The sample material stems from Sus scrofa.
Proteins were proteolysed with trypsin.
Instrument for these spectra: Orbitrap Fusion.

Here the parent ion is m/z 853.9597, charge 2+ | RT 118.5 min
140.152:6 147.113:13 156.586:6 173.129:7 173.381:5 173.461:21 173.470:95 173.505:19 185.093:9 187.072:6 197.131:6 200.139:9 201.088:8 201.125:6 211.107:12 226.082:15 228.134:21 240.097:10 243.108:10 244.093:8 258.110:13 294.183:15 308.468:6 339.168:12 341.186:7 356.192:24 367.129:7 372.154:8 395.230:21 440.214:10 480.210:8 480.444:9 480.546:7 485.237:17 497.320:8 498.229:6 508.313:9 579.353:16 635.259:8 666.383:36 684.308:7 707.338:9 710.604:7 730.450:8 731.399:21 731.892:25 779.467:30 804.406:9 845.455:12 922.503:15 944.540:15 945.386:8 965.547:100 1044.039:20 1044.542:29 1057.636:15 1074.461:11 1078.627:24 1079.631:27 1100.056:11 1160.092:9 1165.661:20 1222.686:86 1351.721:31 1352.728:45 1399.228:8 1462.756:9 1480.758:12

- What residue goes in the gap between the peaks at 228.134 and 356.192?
  Observed difference: 128.058. Matching residue: glutamine (Q). Residue mass: 128.059.

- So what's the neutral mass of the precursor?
  1705.905 Da. Working: subtract the proton mass 1.00728 from the m/z, then multiply by 2.

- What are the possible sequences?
  1. LNQEGSIWLSALTFK [very high, 99%]

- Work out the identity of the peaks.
  y8 965.547
y11 1222.686
y12 iso1 1352.728
y6 666.383
y12 1351.721
y7 779.467
y9 iso1 1079.631
y9 1078.627
b3 356.192
y13-H2O^2+ 731.399
b2 228.134
y3 395.230
y10 1165.661
b4 485.237
y5 579.353
y2 294.183
int QE 258.110
y1 147.113
b2-NH3 211.107
b3-NH3 339.168
precursor-NH3^2+ 845.455
int NQ 243.108
int QE-H2O 240.097
y13-NH3 1462.756
a2 200.139
y4 508.313
int NQE 372.154
int SI-CO 173.129
int SI 201.125
int EG 187.072

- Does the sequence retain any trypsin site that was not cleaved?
  None.